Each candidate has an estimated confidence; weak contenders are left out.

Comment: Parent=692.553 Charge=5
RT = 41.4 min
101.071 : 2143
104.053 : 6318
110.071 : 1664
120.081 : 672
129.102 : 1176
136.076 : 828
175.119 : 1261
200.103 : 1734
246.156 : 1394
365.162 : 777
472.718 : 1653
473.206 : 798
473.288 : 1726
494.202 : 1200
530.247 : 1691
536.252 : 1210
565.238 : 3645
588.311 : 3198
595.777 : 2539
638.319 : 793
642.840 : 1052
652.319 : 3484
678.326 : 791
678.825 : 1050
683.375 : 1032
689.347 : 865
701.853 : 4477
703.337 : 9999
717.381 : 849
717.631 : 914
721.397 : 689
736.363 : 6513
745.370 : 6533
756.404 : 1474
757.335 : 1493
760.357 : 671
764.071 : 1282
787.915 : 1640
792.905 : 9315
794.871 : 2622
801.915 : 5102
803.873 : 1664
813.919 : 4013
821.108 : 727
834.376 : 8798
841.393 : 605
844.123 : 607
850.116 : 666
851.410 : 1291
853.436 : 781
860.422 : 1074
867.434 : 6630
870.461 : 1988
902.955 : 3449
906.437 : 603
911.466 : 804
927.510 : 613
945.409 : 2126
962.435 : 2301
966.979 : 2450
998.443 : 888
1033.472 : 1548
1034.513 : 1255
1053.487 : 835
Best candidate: PGSFVHLHNHTEYSLLDGAVHIKDLIAECSR, probable, 90%
Mods: none; Formula: C153H236N44O46S; Theoretical neutral mass: 3457.7201 Da; Bonds covered: 13 of 30; Organism: Akkermansia muciniphila
Ions assigned:
110.071,imm H
120.081,imm F
136.076,imm Y
175.119,y1
365.162,y3
494.202,y4
536.252,b14^3+
565.238,y5
642.840,y11^2+
678.326,y6
678.825,b12^2+
683.375,y12-H2O^2+
756.404,y14^2+
760.357,b13^2+
794.871,b14-H2O^2+
803.873,b14^2+
813.919,y15^2+
851.410,b15-H2O^2+
860.422,b15^2+
870.461,y16^2+
906.437,y8
Probable second peptide in the scan: GNRENWPGAAHLVSIMAQMDDNIAR [z=4] - y2 246.156, y5 588.311, y6 703.337, b6 757.335, y7 834.376, y8 962.435, y9 1033.472, b10 1053.487

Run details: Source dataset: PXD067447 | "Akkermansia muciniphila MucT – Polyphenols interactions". Sample source (organism): Akkermansia muciniphila ATCC BAA-835. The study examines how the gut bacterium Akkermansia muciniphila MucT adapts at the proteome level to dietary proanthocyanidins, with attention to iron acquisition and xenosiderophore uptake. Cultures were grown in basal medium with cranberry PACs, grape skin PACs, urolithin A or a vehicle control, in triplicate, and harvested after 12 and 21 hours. Experimental condition: strain: MucT (ATCC BAA-835); material: cells; medium: basal medium; treatment: vehicle control; time: 21 h. Protease for the digest: trypsin. The instrument was Orbitrap Exploris 480, and the fragmentation method was HCD.